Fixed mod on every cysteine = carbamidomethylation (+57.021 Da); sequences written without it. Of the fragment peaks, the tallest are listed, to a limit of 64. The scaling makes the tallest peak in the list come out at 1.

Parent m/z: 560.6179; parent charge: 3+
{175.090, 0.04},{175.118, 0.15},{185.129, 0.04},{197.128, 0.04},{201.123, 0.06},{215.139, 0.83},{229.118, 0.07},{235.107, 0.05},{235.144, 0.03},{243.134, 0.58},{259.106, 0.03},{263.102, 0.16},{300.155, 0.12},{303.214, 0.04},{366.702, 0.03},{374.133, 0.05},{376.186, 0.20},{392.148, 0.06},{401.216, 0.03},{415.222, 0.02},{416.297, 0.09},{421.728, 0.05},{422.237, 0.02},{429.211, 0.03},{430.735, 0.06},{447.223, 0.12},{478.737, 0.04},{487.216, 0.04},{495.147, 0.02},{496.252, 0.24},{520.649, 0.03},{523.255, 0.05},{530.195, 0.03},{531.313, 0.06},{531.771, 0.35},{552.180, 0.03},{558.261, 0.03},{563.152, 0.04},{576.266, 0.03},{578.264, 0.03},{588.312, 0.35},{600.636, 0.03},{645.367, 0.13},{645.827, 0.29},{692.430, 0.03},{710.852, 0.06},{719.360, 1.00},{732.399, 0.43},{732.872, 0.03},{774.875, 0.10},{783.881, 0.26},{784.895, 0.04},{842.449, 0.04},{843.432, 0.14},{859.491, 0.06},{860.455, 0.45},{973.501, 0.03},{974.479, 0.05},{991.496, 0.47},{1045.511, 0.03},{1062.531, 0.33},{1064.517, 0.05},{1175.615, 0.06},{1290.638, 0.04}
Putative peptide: LEFDLAMQSNDLKR
ID confidence: 0.99
Elemental formula: C72H118N20O24S
Precursor error: -1.8 ppm
Explained intensity: 90%
Cleavages seen: 12 of 13
Stretches of unproven order: N10-D11
Assigned peaks: 175.118 (y1), 303.214 (y2), 416.297 (y3), 645.367 (y5), 732.399 (y6), 366.702 (y6^2), 860.455 (y7), 430.735 (y7^2), 991.496 (y8), 496.252 (y8^2), 1062.531 (y9), 531.771 (y9^2), 1175.615 (y10), 588.312 (y10^2), 1290.638 (y11), 645.827 (y11^2), 719.360 (y12^2), 783.881 (y13^2), 243.134 (b2), 842.449 (y7-18), 843.432 (y7-17), 421.728 (y7-18^2), 974.479 (y8-17), 1045.511 (y9-17), 523.255 (y9-17^2), 710.852 (y12-17^2), 774.875 (y13-18^2), 487.216 (b4-18), 215.139 (a2), 185.129 (int LA), 201.123 (int DL-28), 229.118 (int DL), 235.107 (int FD-28), 263.102 (int FD), 300.155 (int DLA), 374.133 (int EFD-18), 376.186 (int FDL), 392.148 (int EFD), 447.223 (int FDLA)

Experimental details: Sampled organism(s): Arabidopsis thaliana. enzyme=trypsin.